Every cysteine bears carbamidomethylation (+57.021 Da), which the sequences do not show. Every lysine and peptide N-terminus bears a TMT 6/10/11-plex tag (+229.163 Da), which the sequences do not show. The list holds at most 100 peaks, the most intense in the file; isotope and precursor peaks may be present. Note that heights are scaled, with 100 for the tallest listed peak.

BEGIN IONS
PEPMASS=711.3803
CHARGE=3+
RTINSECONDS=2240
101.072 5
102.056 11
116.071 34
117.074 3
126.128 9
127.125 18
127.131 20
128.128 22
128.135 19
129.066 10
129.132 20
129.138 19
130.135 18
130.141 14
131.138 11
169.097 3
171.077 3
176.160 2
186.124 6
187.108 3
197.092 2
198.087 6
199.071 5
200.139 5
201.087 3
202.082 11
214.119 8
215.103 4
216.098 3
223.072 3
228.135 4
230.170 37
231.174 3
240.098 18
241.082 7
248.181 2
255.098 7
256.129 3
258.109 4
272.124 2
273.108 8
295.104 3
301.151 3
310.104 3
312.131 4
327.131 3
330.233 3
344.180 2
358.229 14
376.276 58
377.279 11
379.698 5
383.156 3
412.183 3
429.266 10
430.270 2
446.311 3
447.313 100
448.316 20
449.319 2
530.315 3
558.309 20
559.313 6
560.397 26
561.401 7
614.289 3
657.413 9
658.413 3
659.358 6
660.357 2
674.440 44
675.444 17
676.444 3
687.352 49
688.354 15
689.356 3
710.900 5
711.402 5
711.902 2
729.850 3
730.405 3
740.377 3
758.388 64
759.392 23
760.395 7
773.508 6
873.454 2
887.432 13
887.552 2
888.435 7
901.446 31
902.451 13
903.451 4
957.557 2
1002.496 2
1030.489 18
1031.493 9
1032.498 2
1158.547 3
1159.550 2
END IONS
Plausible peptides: {"QAEEAE[Methyl]EQSNVNLAK": "80%", "QAEEAEE[Methyl]QSNVNLAK": "10%"}
The site of the modification is ambiguous.
Precursor neutral mass: 2131.119 Da
Interpreted peaks for the first candidate:
mz,ion
376.276,y1 +K
447.313,y2 +A
560.397,y3 +L
674.440,y4 +N
773.508,y5 +V
887.552,y6 +N
358.229,b1 +Q
429.266,b2 +A
558.309,b3 +E
687.352,b4 +E
758.388,b5 +A
901.446,b6 +E[Methyl]
1030.489,b7 +E
1158.547,b8 +Q
657.413,y4-NH3
957.557,y7-NH3
740.377,b5-H2O
330.233,a1
530.315,a3
659.358,a4
873.454,a6
1002.496,a7
186.124,internal-NV-CO
187.108,internal-AE[Methyl]-CO
197.092,internal-AE[Methyl]-H2O
198.087,internal-QS-H2O
200.139,internal-NL-CO
201.087,internal-AE
202.082,internal-SN
214.119,internal-NV
215.103,internal-AE[Methyl]
216.098,internal-QS
228.135,internal-NL
240.098,internal-EQ-H2O
255.098,internal-E[Methyl]E-H2O
258.109,internal-EQ
273.108,internal-E[Methyl]E
301.151,internal-SNV
101.072,imm(Q)
102.056,imm(E)
230.170,tag ion
126.128,reporter
127.125,reporter
127.131,reporter
128.128,reporter
128.135,reporter
129.132,reporter
129.138,reporter
130.135,reporter
130.141,reporter
131.138,reporter
231.174,tag ion 13C
377.279,y1 13C
430.270,b2 13C
448.316,y2 13C
449.319,y2 13C2
559.313,b3 13C
561.401,y3 13C
658.413,y4-NH3 13C
660.357,a4 13C
675.444,y4 13C
676.444,y4 13C2
688.354,b4 13C
689.356,b4 13C2
759.392,b5 13C
760.395,b5 13C2
902.451,b6 13C
903.451,b6 13C2
1031.493,b7 13C
1032.498,b7 13C2
1159.550,b8 13C

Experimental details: Origin (species): Mus musculus. Experimental condition: strain: C57BL/6 background; material: tibialis anterior muscle; health: mixed: healthy and Duchenne muscular dystrophy models; time: 16 weeks of age; multiplexed genotypes: wild type, mdx, mdx52 (3 mice each); fraction: IEF fraction 34. Peptides were generated by digestion with trypsin. The fragmentation method was HCD, and the measurements were made on Q Exactive.